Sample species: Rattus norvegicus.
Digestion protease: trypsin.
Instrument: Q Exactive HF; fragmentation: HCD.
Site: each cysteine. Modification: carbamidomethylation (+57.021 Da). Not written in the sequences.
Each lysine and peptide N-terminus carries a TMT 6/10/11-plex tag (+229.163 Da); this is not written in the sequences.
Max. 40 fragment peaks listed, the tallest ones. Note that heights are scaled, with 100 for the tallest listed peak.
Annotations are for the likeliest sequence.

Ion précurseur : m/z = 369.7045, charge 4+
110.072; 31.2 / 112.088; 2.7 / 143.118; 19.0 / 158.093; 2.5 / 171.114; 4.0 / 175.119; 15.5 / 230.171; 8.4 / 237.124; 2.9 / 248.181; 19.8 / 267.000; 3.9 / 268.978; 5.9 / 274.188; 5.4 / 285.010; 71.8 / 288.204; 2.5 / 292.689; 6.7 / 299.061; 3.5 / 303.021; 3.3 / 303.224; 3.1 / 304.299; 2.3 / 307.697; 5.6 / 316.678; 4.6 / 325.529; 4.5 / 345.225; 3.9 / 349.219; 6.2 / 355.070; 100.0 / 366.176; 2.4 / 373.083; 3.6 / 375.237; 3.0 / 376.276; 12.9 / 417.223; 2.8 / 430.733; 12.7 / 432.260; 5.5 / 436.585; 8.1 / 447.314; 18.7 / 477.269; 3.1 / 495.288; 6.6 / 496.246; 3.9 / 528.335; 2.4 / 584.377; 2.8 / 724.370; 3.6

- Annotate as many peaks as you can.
  175.119 -> y1 +R, 274.188 -> y2 +V, 345.225 -> y3 +A, 432.260 -> y4 +S, 495.288 -> b2 +QH, 316.678 -> b3++ +H, 430.733 -> b5++ +LD, 158.093 -> y1-NH3, 366.176 -> internal-HLD, 110.072 -> immonium H, 112.088 -> immonium R-NH3, 230.171 -> tag ion

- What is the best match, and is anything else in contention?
  QHHLDPSSAVR, 0.99

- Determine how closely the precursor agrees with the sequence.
  The computed m/z is 369.7034; the error is therefore +3.1 ppm.

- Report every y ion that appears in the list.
  y1, y2, y3 and y4.